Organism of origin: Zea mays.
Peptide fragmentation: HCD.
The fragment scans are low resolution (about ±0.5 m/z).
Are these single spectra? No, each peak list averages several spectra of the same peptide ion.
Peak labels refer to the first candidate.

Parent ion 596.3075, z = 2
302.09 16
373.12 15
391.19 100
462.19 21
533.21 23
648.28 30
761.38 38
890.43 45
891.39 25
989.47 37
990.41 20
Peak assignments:
ion	m/z
y3 +PFK	391.19
y4 +A	462.19
y5 +A	533.21
y6 +D	648.28
y7 +L	761.38
y8 +E	890.43
y9 +V	989.47
b3 +AMV	302.09
y3-H2O	373.12
y8 iso1	891.39
y9 iso1	990.41
Candidate: AMVELDAAPFK (secure)
Modifications: none
Formula: C54H86N12O16S
Calculated monoisotopic mass: 1190.6005 Da
Intensity explained: 100%
Bond coverage: 7 of 10